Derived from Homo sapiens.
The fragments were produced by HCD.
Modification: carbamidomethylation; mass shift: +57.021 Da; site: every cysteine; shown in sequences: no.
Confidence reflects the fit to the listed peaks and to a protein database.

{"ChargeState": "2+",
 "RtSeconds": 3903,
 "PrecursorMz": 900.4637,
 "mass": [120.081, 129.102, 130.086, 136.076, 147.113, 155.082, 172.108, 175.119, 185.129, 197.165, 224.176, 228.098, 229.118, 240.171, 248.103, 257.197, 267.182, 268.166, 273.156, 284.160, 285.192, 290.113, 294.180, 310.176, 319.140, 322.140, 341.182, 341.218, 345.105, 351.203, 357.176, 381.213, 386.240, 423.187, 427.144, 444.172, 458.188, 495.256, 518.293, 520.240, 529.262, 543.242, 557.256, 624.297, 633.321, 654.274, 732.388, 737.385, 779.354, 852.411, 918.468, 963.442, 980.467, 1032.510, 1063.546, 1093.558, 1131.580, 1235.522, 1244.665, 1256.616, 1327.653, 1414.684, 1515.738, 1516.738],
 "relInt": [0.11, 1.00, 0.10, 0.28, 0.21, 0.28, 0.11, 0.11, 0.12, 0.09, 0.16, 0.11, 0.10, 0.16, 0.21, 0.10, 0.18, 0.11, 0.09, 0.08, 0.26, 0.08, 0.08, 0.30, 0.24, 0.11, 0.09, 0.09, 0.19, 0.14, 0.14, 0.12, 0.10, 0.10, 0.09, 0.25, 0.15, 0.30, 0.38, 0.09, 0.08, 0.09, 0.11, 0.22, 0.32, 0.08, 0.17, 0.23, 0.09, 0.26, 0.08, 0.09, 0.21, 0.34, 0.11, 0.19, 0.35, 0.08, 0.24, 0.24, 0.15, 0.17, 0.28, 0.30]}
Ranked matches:
1. [+43.0058]-KITSAYLQDIENAYK, probability 99%
Formula: C80H126N20O27 | Calculated mass: 1798.9101 Da | Explained intensity: 53% | From protein: NADH dehydrogenase [ubiquinone] 1 alpha subcomplex subunit 10, mitochondrial (NDUFA10, O95299) | Neutral mass: 1798.913 Da
Peak annotations: 147.113 -> y1+; 310.176 -> y2+; 381.213 -> y3+; 495.256 -> y4+; 624.297 -> y5+; 737.385 -> y6+; 852.411 -> y7+; 980.467 -> y8+; 1093.558 -> y9+; 1256.616 -> y10+; 1327.653 -> y11+; 1414.684 -> y12+; 1515.738 -> y13+; 172.108 -> b1+; 285.192 -> b2+; 386.240 -> b3+; 1063.546 -> b9+; 129.102 -> y1-H2O+; 130.086 -> y1-NH3+; 963.442 -> y8-NH3+; 267.182 -> b2-H2O+; 268.166 -> b2-NH3+; 257.197 -> a2+; 322.140 -> internal-SAY; 357.176 -> internal-LQD; 423.187 -> internal-TSAY; 520.240 -> internal-YLQD; 136.076 -> Y immonium; 1516.738 -> y13+ iso1